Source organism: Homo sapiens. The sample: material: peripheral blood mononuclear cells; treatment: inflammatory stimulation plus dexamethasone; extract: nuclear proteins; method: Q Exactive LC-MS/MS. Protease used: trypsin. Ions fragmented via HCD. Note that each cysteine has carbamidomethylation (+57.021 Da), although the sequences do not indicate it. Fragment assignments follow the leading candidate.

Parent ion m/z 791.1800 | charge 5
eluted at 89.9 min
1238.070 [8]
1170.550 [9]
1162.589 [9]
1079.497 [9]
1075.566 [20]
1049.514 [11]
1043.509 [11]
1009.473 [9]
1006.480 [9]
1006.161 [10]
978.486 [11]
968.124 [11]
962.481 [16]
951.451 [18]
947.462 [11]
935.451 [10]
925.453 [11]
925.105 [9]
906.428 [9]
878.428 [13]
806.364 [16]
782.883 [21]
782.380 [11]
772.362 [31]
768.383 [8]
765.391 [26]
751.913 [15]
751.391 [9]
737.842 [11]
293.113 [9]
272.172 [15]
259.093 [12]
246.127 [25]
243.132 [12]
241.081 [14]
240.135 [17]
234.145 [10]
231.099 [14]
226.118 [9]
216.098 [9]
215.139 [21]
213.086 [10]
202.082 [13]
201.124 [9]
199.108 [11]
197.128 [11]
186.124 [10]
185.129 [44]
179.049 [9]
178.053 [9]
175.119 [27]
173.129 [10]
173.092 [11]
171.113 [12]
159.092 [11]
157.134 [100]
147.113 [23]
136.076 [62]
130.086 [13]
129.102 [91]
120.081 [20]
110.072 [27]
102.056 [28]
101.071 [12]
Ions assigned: Imm-Q at 101.071, Imm-E at 102.056, Imm-H at 110.072, y1-18 at 129.102, y1-17 at 130.086, Imm-Y at 136.076, y1 at 147.113, a2 at 157.134, Imm-W at 159.092, b2 at 185.129, y3^2 at 199.108, y2 at 234.145, y13^2 at 737.842, y6 at 765.391, y14^2 at 806.364, y23^3 at 925.105, y8 at 951.451, y24^3 at 968.124, y9 at 1079.497, y20^2 at 1238.070
Sequence: ALEESNYELEGKIKEWYEKHGNSHQGEPRDYSK at M+1
Chance of being right: 0.90
Not ruled out: n/a
Modified residues: none | Molecular formula: C173H256N48O59 | Theoretical neutral mass: 3949.8507 Da | Intensity explained: 48% | Bonds covered: 12 of 32 | From protein: Keratin, type I cytoskeletal 10 (KRT10, P13645) | Protein positions: 166-198 | Neutral mass: 3950.864 Da (M+1 peak) | Residues whose order the peaks leave open: A1-L2, E3-L9, G11-I13, K14-K19, G21-H24, G26-E27, P28-D30